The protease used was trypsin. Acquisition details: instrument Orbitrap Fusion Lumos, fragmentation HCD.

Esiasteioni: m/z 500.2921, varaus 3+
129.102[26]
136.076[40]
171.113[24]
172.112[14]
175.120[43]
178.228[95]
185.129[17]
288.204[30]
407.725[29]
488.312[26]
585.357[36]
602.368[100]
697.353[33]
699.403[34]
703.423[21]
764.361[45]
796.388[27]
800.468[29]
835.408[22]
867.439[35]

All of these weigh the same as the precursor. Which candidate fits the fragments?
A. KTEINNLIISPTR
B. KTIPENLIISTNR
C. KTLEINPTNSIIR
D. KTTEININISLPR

C
How many b and y ions match? 1 for A, 2 for B, 8 for C and 2 for D.

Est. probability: 0.99
Peak assignments: y5 602.368; y1 175.120; b5 585.357; b6 699.403; y2 288.204; y7 800.468; y4 488.312; y6 703.423